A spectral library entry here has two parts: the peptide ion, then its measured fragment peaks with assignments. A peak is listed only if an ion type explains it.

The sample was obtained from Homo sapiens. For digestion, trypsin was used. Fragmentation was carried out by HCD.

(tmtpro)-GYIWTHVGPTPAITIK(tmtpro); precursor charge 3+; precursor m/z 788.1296
110.071 / 100 [immonium H]
136.076 / 2 [immonium Y]
141.102 / 2 [internal PA-28]
159.091 / 9 [immonium W]
169.097 / 9 [internal PA]
171.113 / 3 [internal PT-28]
199.108 / 2 [internal PT]
209.139 / 4 [internal HV-28]
211.119 / 3 [internal TH-28]
237.135 / 2 [internal HV]
239.114 / 3 [internal TH]
282.181 / 4 [internal PAI]
305.215 / 5 [tag ion]
362.237 / 3 [b1]
383.229 / 3 [internal TPAI]
451.321 / 31 [y1]
497.306 / 3 [a2]
522.784 / 9 [b6-18^2+]
525.301 / 14 [b2]
531.789 / 14 [b6^2+]
564.405 / 13 [y2]
581.323 / 5 [b7^2+]
609.833 / 7 [b8^2+]
610.390 / 3 [a3]
638.385 / 31 [b3]
665.452 / 30 [y3]
699.877 / 3 [b10-18^2+]
778.537 / 11 [y4]
792.929 / 4 [b12^2+]
824.462 / 22 [b4]
849.571 / 5 [y5]
897.518 / 4 [a5]
907.501 / 21 [b5-18]
925.511 / 48 [b5]
946.626 / 23 [y6]
1034.573 / 4 [a6]
1044.555 / 2 [b6-18]
1047.674 / 2 [y7]
1062.568 / 9 [b6]
1144.728 / 4 [y8]
1161.636 / 4 [b7]
1201.748 / 10 [y9]
1218.660 / 3 [b8]
How sure: very high

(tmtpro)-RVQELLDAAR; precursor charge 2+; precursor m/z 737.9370
112.087 / 9 [immonium R-17]
158.092 / 12 [y1-17]
175.119 / 80 [y1]
229.130 / 8 [y2-17]
305.215 / 15 [tag ion]
317.193 / 100 [y3]
449.739 / 9 [y8-17^2+]
450.239 / 9 [y8-17^2+ M+1]
461.316 / 12 [b1]
579.843 / 40 [b7^2+]
615.361 / 10 [b8^2+]
650.881 / 7 [b9^2+]
658.388 / 13 [y6]
728.929 / 8 [p-18^2+]
729.423 / 90 [p-17^2+]
789.493 / 9 [a4]
800.460 / 8 [b4-17]
817.482 / 11 [b4]
1014.552 / 15 [y9]
1141.653 / 14 [b7-17]
1158.680 / 83 [b7]
1229.716 / 8 [b8]
How sure: very high

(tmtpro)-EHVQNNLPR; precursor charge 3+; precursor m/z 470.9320
110.071 / 100 [immonium H]
112.087 / 3 [immonium R-17]
158.092 / 3 [y1-17]
175.119 / 16 [y1]
209.139 / 5 [internal HV-28]
228.134 / 3 [internal VQ]
229.093 / 5 [internal NN]
237.134 / 4 [internal HV]
243.108 / 4 [internal QN]
255.145 / 27 [y2-17]
272.169 / 30 [y2]
286.162 / 46 [b2^2+]
305.215 / 6 [tag ion]
335.697 / 4 [b3^2+]
342.177 / 3 [internal VQN]
357.151 / 4 [internal QNN]
368.229 / 3 [y3-17]
385.255 / 7 [y3]
399.725 / 6 [b4^2+]
406.263 / 8 [a1]
434.258 / 86 [b1]
456.746 / 3 [b5^2+]
465.252 / 3 [p-17^3+]
482.271 / 2 [y4-17]
489.266 / 5 [y8^2+]
499.298 / 10 [y4]
513.769 / 2 [b6^2+]
514.268 / 2 [b6^2+ M+1]
543.322 / 19 [a2]
571.317 / 59 [b2]
596.315 / 6 [y5-17]
613.340 / 31 [y5]
642.391 / 3 [a3]
670.384 / 7 [b3]
724.373 / 24 [y6-17]
741.398 / 54 [y6]
823.441 / 3 [y7-17]
840.466 / 19 [y7]
977.525 / 6 [y8]
How sure: very high

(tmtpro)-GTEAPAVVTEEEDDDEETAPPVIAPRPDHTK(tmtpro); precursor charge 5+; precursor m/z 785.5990
141.102 / 7 [internal AP-28]
169.097 / 11 [internal AP]
169.133 / 6 [internal PV-28]
197.128 / 4 [internal PV]
201.123 / 3 [internal VT]
203.102 / 4 [internal TE-28]
213.087 / 6 [internal PD]
231.061 / 3 [internal DD]
231.097 / 10 [internal TE]
241.081 / 7 [internal EE-18]
245.076 / 5 [internal ED]
259.092 / 7 [internal EE]
268.165 / 6 [internal PAV]
294.181 / 4 [internal PPV]
342.129 / 4 [internal TEE-18]
346.087 / 4 [internal DDD]
356.108 / 3 [internal EED-18]
360.139 / 6 [internal TEE]
374.119 / 3 [internal EED]
407.264 / 4 [internal PPVI]
451.321 / 4 [y1]
475.129 / 3 [internal EDDD]
478.302 / 3 [internal PPVIA]
512.305 / 5 [y11^3+]
544.656 / 29 [y12^3+]
544.990 / 34 [y12^3+ M+1]
552.368 / 3 [y2]
577.833 / 9 [y7^2+]
592.327 / 21 [b3]
613.352 / 14 [y8^2+]
635.368 / 4 [a4]
663.363 / 72 [b4]
669.894 / 16 [y9^2+]
689.428 / 14 [y3]
719.428 / 6 [y10^2+]
719.929 / 7 [y10^2+ M+1]
767.954 / 31 [y11^2+]
768.455 / 36 [y11^2+ M+1]
803.458 / 5 [a6]
807.475 / 3 [y12-18^2+]
807.973 / 5 [y12-17^2+]
816.479 / 79 [y12^2+]
816.981 / 100 [y12^2+ M+1]
831.453 / 52 [b6]
851.999 / 10 [y13^2+]
852.500 / 14 [y13^2+ M+1]
902.523 / 12 [y14^2+]
930.522 / 29 [b7]
967.043 / 4 [y15^2+]
967.545 / 6 [y15^2+ M+1]
1029.589 / 12 [b8]
How sure: very high

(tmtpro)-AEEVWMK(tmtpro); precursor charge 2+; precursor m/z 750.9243
305.216 / 66 [tag ion]
348.258 / 20 [a1]
376.253 / 49 [b1]
434.259 / 71 [y4^2+]
451.322 / 69 [y1]
477.301 / 10 [a2]
505.294 / 100 [b2]
582.362 / 9 [y2]
634.334 / 26 [b3]
733.404 / 24 [b4]
How sure: high